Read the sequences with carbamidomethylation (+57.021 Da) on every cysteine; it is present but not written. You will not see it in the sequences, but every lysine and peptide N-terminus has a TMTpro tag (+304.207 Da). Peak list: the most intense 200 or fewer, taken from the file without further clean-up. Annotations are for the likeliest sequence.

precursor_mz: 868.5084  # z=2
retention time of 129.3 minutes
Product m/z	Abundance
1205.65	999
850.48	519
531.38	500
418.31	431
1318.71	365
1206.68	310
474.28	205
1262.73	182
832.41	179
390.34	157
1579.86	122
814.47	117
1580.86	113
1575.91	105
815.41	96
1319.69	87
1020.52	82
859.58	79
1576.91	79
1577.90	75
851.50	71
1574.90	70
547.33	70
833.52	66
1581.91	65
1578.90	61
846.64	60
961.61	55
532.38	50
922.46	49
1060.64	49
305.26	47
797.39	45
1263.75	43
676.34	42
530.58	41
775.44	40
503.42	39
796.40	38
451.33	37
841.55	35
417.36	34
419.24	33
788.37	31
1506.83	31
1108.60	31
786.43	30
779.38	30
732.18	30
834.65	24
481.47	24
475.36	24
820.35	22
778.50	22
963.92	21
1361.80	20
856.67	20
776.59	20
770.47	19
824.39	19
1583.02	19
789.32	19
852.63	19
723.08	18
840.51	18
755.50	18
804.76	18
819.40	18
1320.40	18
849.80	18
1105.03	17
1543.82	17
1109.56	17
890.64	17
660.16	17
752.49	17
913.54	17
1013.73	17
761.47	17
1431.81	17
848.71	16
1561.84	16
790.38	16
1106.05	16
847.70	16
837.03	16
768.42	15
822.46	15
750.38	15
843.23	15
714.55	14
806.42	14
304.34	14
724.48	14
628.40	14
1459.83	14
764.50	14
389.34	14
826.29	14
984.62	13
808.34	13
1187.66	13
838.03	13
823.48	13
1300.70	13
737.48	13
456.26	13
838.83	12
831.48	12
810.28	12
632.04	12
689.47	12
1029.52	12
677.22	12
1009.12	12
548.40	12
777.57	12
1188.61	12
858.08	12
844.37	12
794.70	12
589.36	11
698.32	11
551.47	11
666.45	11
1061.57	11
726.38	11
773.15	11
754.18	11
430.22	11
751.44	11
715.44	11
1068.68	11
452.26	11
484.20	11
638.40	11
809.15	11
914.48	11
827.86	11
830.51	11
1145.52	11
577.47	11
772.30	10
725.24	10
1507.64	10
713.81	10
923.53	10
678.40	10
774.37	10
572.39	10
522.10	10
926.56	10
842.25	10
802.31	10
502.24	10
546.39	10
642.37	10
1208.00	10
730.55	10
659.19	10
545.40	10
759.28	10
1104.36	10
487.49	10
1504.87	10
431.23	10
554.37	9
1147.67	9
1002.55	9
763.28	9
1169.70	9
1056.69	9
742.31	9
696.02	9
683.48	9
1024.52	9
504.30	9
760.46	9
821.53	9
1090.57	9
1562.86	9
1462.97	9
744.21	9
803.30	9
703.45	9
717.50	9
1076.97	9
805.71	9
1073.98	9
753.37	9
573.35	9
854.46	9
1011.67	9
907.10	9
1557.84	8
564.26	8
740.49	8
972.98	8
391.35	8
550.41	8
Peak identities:
1205.65: y10
531.38: b2
418.31: b1
1318.71: y11
1206.68: y10 isotope
474.28: y4
1262.73: b8
390.34: a1
814.47: b4
1319.69: y11 isotope
859.58: precursor-H2O++
961.61: b5
532.38: b2 isotope
922.46: y8
1060.64: b6
1263.75: b8 isotope
676.34: y6
775.44: y7
503.42: a2
796.40: b4-H2O
419.24: b1 isotope
1108.60: y9
786.43: a4
475.36: y4 isotope
776.59: y7 isotope
1109.56: y9 isotope
677.22: y6 isotope
1061.57: b6 isotope
923.53: y8 isotope
Best hit: IIPWFVSDVTVR (near certain)
Elemental formula: C77[13C]7H131N17[15N]2O20
Mass error: +1.7 ppm
Bonds covered: 7 of 11
Protein match: Damage-control phosphatase ARMT1 (Armt1, Q6AYT5)
Location: 282-293
Neutral mass: 1735.002 Da
Order not shown by the fragments: S7-D8, V9-R12

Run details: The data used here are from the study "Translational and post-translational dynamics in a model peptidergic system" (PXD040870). This one is from Rattus norvegicus. Tissue lysed, trypsin digested, TMTpro 16-plex labelled and pooled; high pH reversed-phase fractionation (20 fractions) or TiO2/FeNTA phosphopeptide enrichment; nano-LC Orbitrap Fusion Lumos, SPS-MS3. Conditions of this sample: strain: Sprague Dawley; material: supraoptic nucleus (neuronal cell bodies); group: treatments mixed within TMT plex: control and 48 h water deprivation; fraction: 12. Cleavage enzyme: trypsin. For these measurements the instrument was Orbitrap Fusion Lumos and fragmentation was done by CID. Fragments were measured at unit resolution, so match them within 0.5 m/z.